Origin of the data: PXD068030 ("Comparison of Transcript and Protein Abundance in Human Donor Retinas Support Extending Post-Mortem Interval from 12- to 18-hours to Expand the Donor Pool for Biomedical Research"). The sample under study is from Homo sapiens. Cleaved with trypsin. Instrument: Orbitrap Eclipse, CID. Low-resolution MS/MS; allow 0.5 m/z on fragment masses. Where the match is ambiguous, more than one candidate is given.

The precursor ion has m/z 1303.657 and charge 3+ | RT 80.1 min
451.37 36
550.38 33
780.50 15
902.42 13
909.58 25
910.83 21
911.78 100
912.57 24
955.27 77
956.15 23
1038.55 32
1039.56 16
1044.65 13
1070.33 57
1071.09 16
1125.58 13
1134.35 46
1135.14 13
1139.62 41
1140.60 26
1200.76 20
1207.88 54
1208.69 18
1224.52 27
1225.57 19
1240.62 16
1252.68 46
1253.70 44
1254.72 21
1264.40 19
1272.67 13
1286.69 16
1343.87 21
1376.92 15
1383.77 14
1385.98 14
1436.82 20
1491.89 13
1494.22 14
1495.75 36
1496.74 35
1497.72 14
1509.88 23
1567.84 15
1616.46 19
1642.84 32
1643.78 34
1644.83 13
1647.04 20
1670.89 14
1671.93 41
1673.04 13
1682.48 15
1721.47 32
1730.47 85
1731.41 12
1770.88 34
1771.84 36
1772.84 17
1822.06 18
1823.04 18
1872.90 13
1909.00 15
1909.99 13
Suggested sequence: [+304.2071]-ELAGTM[+15.9949]DGEGTLFQTESPQSGSILTEETEVK[+304.2071], secure, 99%
Modified residues: a TMTpro tag on the N-terminus, oxidation on M6 and a TMTpro tag on K31
Matched intensity: 65%
Observed mass: 3907.949 Da
Fragment matches: [(451.37, "y_1"), (550.38, "y_2"), (780.50, "y_4"), (909.58, "y_5"), (911.78, "y_14^2+"), (955.27, "y_15^2+"), (1038.55, "y_6 or b_7"), (1044.65, "b_17^2+"), (1070.33, "y_17^2+"), (1134.35, "y_18^2+"), (1139.62, "y_7"), (1140.60, "y_7 isotope"), (1200.76, "b_20^2+"), (1207.88, "y_19^2+"), (1224.52, "b_9"), (1225.57, "b_9 isotope"), (1252.68, "y_8"), (1253.70, "y_8 isotope"), (1264.40, "y_20^2+"), (1272.67, "b_22^2+"), (1376.92, "b_24-H2O^2+"), (1385.98, "b_24^2+"), (1491.89, "y_11-H2O or b_26-H2O^2+"), (1494.22, "y_25^2+"), (1495.75, "b_12"), (1496.74, "b_12 isotope"), (1509.88, "y_11"), (1642.84, "b_13"), (1643.78, "b_13 isotope"), (1770.88, "b_14"), (1771.84, "b_14 isotope"), (1822.06, "y_14"), (1823.04, "y_14 isotope"), (1909.00, "y_15"), (1909.99, "y_15 isotope")]